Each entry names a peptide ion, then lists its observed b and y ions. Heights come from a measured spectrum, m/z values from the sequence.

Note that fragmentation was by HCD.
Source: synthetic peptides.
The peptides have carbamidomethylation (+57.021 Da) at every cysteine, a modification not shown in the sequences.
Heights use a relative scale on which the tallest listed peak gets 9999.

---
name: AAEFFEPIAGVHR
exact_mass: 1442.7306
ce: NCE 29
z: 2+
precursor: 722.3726
mz: [143.081,175.119,272.124,312.178,375.224,411.246,419.193,439.746,468.268,513.280,539.305,566.261,586.814,651.336,652.389,686.854,695.304,749.442,878.484,1025.553,1132.567,1172.621,1301.664]
h: [1700,600,3300,700,900,200,1600,200,1000,300,1000,800,700,500,300,100,600,9999,3300,3000,200,1000,200]
ion: ["b2","y1","b3","y2","y7^2","y3","b4","y8^2","y4","y9^2","y5","b5","y10^2","y11^2","y6","y12^2","b6","y7","y8","y9","b11","y10","y11"]

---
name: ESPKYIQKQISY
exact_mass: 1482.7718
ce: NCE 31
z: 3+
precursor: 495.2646
mz: [182.081,217.082,269.113,382.197,440.250,510.256,551.798,585.830,605.293,608.340,634.356,638.351,651.856,677.872,718.377,766.409,879.493,974.531,1042.557]
h: [9999,800,3999,200,200,200,200,900,200,100,1999,1300,100,200,200,400,100,100,200]
ion: ["y1","b2","y2","y3","y7^2","y4","b9^2","y9^2","b5","b10^2","y10^2","y5","b11^2","y11^2","b6","y6","y7","b8","y8"]

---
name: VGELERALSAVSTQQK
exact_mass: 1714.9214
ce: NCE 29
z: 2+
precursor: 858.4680
mz: [147.113,275.171,504.278,591.310,690.378,848.447,868.489,1026.558,1125.626,1212.658,1313.706,1441.765]
h: [1666,3332,1666,6664,1666,1666,3332,3332,9999,3332,3332,3332]
ion: ["y1","y2","y4","y5","y6","y8","b8","b10","b11","b12","b13","b14"]

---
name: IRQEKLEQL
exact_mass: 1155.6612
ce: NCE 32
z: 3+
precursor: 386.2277
mz: [132.102,270.192,328.198,384.740,398.251,449.261,513.291,522.296,527.294,655.389,768.473]
h: [4741,1959,1237,4433,1340,1855,825,3401,9999,5668,721]
ion: ["y1","b2","b5^2","b6^2","b3","b7^2","b8^2","y8^2","b4","b5","b6"]

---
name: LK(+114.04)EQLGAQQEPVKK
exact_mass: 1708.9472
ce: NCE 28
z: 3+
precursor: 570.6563
mz: [147.113,236.168,243.140,275.208,307.169,356.229,363.711,364.719,392.222,427.740,428.748,464.267,471.329,485.272,491.769,492.777,549.319,555.799,600.372,613.330,620.320,677.870,726.414,728.430,782.428,783.436,798.939,854.473,856.489,927.526,982.532,984.547,1097.631,1239.633,1435.754]
h: [1899,300,800,1800,600,1999,700,700,1899,1200,1600,2199,6401,600,800,3701,1600,1400,3300,4399,1300,9999,3000,6498,700,3999,6601,4099,4099,1899,1300,3899,600,400,400]
ion: ["y1","y4^2","b3^2","y2","b4^2","b2","b5^2","y6^2","b6^2","b7^2","y7^2","y8^2","y4","b3","b8^2","y9^2","y10^2","b9^2","y5","b4","b10^2","y12^2","b5","y6","b13^2","b6","y13^2","b7","y7","y8","b8","y9","y10","b10","b12"]

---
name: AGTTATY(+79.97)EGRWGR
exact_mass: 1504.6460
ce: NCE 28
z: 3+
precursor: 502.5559
mz: [129.066,175.119,230.114,232.140,316.175,380.696,418.220,552.735,588.253,631.342,638.777,689.301,717.812,1104.462]
h: [500,200,600,200,900,500,400,6298,9999,200,7001,1200,1800,200]
ion: ["b2","y1","b3","y2","y5^2","y6^2","y3","y8^2","y9^2","y5","y10^2","y11^2","y12^2","y8"]

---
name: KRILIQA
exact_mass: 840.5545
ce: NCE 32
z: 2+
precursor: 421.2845
mz: [218.114,256.189,285.203,312.731,398.287,511.371,624.456,752.514]
h: [1700,1600,1700,2500,1700,9999,8300,1300]
ion: ["y2","b4^2","b2","b5^2","b3","b4","b5","b6"]

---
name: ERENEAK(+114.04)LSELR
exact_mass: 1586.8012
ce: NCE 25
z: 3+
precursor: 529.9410
mz: [175.119,286.151,288.203,309.184,329.643,415.194,417.246,430.253,465.772,486.231,504.278,542.773,586.289,617.362,650.810,658.279,707.352,729.316,859.500,930.537,971.454]
h: [400,200,1899,400,300,100,1100,1999,900,3501,8197,1700,300,9999,200,2600,200,4099,1899,200,600]
ion: ["y1","b2","y2","y5^2","b5^2","b3","y3","y6^2","y7^2","b7^2","y4","b8^2","b9^2","y5","b10^2","b5","b11^2","b6","y6","y7","b7"]

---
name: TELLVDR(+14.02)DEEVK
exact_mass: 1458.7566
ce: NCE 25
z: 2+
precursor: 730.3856
mz: [147.113,231.098,246.181,344.182,375.224,504.266,607.799,615.340,671.361,789.410,956.505,1003.505,1116.589,1214.590,1229.674,1313.658]
h: [4499,3701,8100,3200,1000,3200,1500,6098,1400,1600,4399,1500,1200,9999,1100,6201]
ion: ["y1","b2","y2","b3","y3","y4","b10^2","y10^2","b6","y6","b8","y8","y9","b10","y10","b11"]

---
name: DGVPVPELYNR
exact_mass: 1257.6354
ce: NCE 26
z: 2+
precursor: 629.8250
mz: [173.056,272.124,369.177,396.206,445.740,452.225,468.245,494.267,543.801,565.298,694.341,791.405,890.473,987.526]
h: [500,1999,500,5600,200,200,500,7797,300,300,100,9999,300,9101]
ion: ["b2","b3","b4","y6^2","y7^2","y3","b5","y8^2","y9^2","b6","b7","y6","y7","y8"]

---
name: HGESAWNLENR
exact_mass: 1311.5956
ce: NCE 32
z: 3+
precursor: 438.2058
mz: [175.119,195.088,266.148,289.162,324.130,334.643,411.162,418.204,482.199,531.289,645.331,668.279,782.322,831.411]
h: [5000,3100,400,7099,2800,600,3300,8500,9999,7402,7499,2400,2099,700]
ion: ["y1","b2","y4^2","y2","b3","b6^2","b4","y3","b5","y4","y5","b6","b7","y6"]